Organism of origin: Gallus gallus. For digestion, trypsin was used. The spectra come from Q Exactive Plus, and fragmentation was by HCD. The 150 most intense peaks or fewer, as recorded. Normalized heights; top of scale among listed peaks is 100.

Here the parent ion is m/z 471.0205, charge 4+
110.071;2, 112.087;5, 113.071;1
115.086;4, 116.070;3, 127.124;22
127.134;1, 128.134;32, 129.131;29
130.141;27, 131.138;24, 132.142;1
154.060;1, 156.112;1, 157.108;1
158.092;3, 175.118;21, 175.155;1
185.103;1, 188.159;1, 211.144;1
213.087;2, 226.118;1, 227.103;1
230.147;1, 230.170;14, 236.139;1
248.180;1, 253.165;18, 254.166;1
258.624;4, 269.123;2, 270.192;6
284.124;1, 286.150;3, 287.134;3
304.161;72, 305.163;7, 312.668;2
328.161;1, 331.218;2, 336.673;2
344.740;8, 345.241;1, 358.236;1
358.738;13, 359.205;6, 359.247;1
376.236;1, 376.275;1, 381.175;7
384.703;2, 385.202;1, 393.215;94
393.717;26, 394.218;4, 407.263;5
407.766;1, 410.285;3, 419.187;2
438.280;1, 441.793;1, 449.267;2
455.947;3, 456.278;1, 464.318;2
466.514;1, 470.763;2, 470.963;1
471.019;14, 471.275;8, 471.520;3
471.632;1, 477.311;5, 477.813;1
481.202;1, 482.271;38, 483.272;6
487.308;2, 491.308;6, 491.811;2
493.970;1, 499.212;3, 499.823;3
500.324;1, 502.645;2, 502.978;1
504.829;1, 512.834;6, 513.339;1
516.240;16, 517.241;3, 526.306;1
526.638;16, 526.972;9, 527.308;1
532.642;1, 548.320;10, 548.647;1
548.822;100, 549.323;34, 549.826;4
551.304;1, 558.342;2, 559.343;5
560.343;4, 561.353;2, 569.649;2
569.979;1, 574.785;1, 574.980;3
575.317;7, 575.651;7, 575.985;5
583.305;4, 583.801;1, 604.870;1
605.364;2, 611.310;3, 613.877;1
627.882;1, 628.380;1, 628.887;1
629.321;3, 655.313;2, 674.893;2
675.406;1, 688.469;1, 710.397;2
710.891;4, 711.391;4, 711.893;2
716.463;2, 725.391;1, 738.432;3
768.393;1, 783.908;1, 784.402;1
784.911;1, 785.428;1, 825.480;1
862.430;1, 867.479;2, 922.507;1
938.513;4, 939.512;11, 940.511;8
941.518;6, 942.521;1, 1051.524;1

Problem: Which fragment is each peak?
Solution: b6²⁺ (548.822) | y6²⁺ (393.215) | y2 (304.161) | internal DLRP (482.271) | b6²⁺ iso1 (549.323) | reporter ion (128.134) | reporter ion (129.131) | reporter ion (130.141) | y6²⁺ iso1 (393.717) | reporter ion (131.138) | reporter ion (127.124) | y1 (175.118) | y4 (516.240) | b10³⁺ (526.638) | cleaved tag (230.170) | parent⁴⁺ (471.019) | b2²⁺ (358.738) | b10³⁺ iso1 (526.972) | parent⁴⁺ iso1 (471.275) | internal PPAD (381.175) | y2 iso1 (305.163) | b5²⁺ (491.308) | internal DLRP iso1 (483.272) | internal LR (270.192) | b3²⁺ (407.263) | imm R-NH3 (112.087) | y10²⁺ (583.305) | b6²⁺ iso2 (549.826) | y4²⁺ (258.624) | y6²⁺ iso2 (394.218) | y2-NH3 (287.134) | b8³⁺ (455.947) | y4 iso1 (517.241) | y1-NH3 (158.092) | y4-NH3 (499.212) | y2-H2O (286.150) | a1 (331.218) | internal PD (213.087) | y5²⁺ (336.673) | b5²⁺ iso1 (491.811) | b11³⁺ (569.649) | y5-NH3 (655.313) | b7²⁺ (605.364) | b2 (716.463) | y6-NH3²⁺ (384.703) | y3 (419.187) | b11³⁺ iso1 (569.979) | b3²⁺ iso1 (407.766) | internal PAD (284.124) | y10²⁺ iso1 (583.801) | b10³⁺ iso2 (527.308) | y5-NH3²⁺ (328.161) | y10-NH3²⁺ (574.785) | b8³⁺ iso1 (456.278) | parent-H2O⁴⁺ (466.514) | reporter ion iso1 (132.142) | y1-H2O (157.108) | y6-NH3²⁺ iso1 (385.202) | a2 (688.469) | reporter ion (127.134) | y6 (785.428) | y6-NH3 (768.393)

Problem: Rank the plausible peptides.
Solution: [TMT6plex]-EK[TMT6plex]PPADLRPDER [99%]

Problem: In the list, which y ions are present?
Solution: y1, y2, y3, y4, y5, y6 and y10.

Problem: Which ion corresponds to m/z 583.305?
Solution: You are looking at y10²⁺ at m/z 583.305, which corresponds to the last 10 residues (PPADLRPDER), charge 2+.

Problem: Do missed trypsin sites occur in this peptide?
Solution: Zero.